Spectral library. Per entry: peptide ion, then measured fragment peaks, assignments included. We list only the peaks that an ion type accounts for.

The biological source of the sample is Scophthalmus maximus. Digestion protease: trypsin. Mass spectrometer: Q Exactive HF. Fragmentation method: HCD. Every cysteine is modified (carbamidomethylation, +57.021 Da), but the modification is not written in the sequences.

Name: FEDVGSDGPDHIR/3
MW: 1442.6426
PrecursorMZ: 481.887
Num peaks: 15
110.071 21 imm. H
120.081 100 imm. F
175.119 38 y1
249.123 28 a2
277.118 14 b2
347.687 12 y6 2+
405.204 11 y7 2+
468.219 11 y9-H2O 2+
477.229 32 y9 2+
584.275 12 y11 2+
637.329 11 y5
694.369 14 y6
809.389 11 y7
896.433 11 y8
953.442 23 y9
How sure: confident, 99%

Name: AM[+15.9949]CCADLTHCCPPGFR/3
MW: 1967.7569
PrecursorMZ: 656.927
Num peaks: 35
110.071 10 imm. H
133.043 10 imm. C(cam)
155.081 19 b2-CH4SO
175.118 8 y1
219.080 29 b2
287.161 3 y5 2+
293.073 2 internal CC-CO
315.114 4 b3-CH4SO
321.069 9 internal CC
347.102 5 internal CAD
379.109 6 b3
392.106 5 internal CCA
447.194 3 y7 2+
476.263 8 y4
507.132 9 internal CCAD
515.720 20 y8 2+
566.245 11 y9 2+
573.315 34 y5
584.233 11 y14 3+
622.787 14 y10 2+
633.245 13 y15 3+
635.593 29 p-CH4SO 3+
661.208 2 b6-CH4SO
680.299 14 y11 2+
715.818 36 y12 2+
733.342 18 y6
795.834 40 y13 2+
866.847 6 y14-H2O 2+
867.341 18 y14-NH3 2+
875.850 100 y14 2+
893.375 29 y7
1030.433 21 y8
1131.483 15 y9
1244.568 5 y10
1359.590 4 y11
How sure: confident, 99%

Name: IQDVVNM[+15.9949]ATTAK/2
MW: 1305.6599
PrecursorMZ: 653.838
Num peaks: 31
129.102 22 y1-H2O
147.113 12 y1
187.108 12 internal DV-CO
214.157 6 a2
215.103 7 internal DV
216.099 6 internal QD-CO
218.151 7 y2
225.123 21 b2-NH3
242.150 54 b2
244.093 18 internal QD
319.197 10 y3
343.161 8 internal QDV
357.177 46 b3
420.245 10 y4
428.254 9 a4
456.245 12 b4
491.283 9 y5
588.292 24 y11-H2O 2+
638.317 8 y6
644.829 13 p-H2O 2+
688.367 12 y7-CH4SO
752.359 43 y7
787.430 19 y8-CH4SO
851.429 57 y8
886.502 8 y9-CH4SO
950.495 24 y9
1001.524 51 y10-CH4SO
1047.523 6 y10-H2O
1048.506 5 y10-NH3
1065.525 100 y10
1176.560 10 y11-NH3
How sure: confident, 99%